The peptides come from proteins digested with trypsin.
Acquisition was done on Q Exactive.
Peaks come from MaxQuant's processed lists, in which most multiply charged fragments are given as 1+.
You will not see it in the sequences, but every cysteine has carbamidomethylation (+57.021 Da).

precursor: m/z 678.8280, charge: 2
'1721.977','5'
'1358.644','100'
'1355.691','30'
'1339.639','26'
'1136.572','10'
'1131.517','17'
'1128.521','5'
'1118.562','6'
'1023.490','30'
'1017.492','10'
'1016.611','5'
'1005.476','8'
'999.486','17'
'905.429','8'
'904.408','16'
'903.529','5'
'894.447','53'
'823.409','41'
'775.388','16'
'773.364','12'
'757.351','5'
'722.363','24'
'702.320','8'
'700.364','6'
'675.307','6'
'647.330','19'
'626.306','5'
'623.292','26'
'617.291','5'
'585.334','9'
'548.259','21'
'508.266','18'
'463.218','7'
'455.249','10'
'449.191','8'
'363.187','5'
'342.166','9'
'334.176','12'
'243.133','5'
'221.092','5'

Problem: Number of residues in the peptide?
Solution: 11 residues in total.

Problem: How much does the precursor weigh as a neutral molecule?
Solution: From (m/z − 1.00728) × 2 we get 1355.641 Da.

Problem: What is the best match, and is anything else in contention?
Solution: GYLEATVDWFR
P(correct): 99%

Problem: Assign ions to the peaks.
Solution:
221.092	b2
334.176	b3
463.218	b4
508.266	y3
617.291	b6-H2O
623.292	y4
722.363	y5
823.409	y6
894.447	y7
1005.476	y8-H2O
1023.490	y8
1118.562	y9-H2O
1136.572	y9

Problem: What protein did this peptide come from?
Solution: Inorganic pyrophosphatase (PPA1, Q15181), residues 181 to 191.

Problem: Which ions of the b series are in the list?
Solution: b2, b3 and b4.

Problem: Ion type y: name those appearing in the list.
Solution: y3, y4, y5, y6, y7, y8 and y9.

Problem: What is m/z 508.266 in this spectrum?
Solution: What appears at m/z 508.266 is y3, namely the last 3 residues (WFR), charge 1+.